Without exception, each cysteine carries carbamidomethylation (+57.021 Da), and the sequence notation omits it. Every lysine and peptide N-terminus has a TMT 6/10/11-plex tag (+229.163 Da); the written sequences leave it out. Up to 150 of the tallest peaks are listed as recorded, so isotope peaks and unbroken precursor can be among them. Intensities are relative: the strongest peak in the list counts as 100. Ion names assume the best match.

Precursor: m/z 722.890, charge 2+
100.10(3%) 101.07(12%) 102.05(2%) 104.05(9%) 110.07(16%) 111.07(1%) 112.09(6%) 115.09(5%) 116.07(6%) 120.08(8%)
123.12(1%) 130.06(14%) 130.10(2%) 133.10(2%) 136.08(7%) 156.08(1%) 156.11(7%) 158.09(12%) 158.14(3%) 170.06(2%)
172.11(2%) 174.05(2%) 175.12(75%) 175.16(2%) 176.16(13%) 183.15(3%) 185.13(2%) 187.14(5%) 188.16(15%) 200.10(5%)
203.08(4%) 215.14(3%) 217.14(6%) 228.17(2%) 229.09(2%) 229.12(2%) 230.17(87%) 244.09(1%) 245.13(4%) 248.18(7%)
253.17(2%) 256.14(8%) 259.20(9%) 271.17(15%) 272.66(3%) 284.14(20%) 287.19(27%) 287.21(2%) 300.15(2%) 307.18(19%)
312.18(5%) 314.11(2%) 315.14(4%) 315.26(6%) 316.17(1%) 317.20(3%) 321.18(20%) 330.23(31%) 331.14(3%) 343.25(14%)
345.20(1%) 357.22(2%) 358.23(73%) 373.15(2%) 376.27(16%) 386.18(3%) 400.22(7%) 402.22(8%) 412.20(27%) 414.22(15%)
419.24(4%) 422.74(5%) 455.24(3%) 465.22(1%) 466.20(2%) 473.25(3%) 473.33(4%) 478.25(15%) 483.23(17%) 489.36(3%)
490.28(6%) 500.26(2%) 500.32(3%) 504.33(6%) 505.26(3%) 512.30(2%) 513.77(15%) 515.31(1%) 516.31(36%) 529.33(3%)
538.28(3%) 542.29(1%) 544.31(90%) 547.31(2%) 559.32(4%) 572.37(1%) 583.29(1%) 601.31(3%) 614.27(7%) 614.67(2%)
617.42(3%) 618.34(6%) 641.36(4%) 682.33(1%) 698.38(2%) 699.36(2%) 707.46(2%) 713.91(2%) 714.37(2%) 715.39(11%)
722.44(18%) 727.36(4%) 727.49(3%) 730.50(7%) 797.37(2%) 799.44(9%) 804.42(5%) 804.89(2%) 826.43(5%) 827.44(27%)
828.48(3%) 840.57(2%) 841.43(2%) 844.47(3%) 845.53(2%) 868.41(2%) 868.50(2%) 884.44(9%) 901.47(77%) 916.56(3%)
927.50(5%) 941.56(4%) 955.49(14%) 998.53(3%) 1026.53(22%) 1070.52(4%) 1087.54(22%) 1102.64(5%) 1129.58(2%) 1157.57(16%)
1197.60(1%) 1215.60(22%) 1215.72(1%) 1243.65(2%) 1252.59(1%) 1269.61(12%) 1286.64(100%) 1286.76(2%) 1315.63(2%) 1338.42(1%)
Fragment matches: 101.07 Imm-Q | 104.05 Imm-M | 112.09 Imm-R-NH3 | 158.09 y1-NH3 | 172.11 QA-CO internal | 175.12 y1 | 200.10 QA internal | 203.08 AM internal | 217.14 ML-CO internal | 230.17 cleaved tag | 245.13 ML internal | 256.14 WP-CO internal | 259.20 a1 | 271.17 y2-NH3 | 284.14 WP internal | 287.19 b1 | 315.14 WQ internal | 316.17 AML internal | 330.23 a2 | 331.14 QAM internal | 358.23 b2 | 386.18 WQA internal | 402.22 y3-NH3 | 412.20 PWQ internal | 419.24 y3 | 473.25 y4-NH3 | 483.23 PWQA internal | 490.28 y4 | 516.31 a3 | 544.31 b3 | 601.31 y5-NH3 | 614.27 PWQAM internal | 618.34 y5 | 641.36 b4 | 714.37 parent-NH3²⁺ | 727.36 PWQAML internal | 799.44 a5 | 804.42 y6 | 827.44 b5 | 884.44 y7-NH3 | 901.47 y7 | 927.50 a6 | 955.49 b6 | 998.53 a7 | 1026.53 b7 | 1070.52 y8-NH3 | 1087.54 y8 | 1129.58 a8 | 1157.57 b8
Hits:
1) GAWPWQAMLR	firm, 99%
Modified residues: only the fixed ones
Formula: C65[13C]4H102N17[15N]O14S
Monoisotopic mass: 1443.7648 Da
Matched intensity: 60%
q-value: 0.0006
Organism: Nematostella vectensis
Stretches of unproven order: none

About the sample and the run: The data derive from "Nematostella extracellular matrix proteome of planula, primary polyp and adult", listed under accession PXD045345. Species sampled: Nematostella vectensis. Sample conditions: material: decellularized mesoglea (extracellular matrix). Proteins were proteolysed with trypsin. Instrument used: Q Exactive.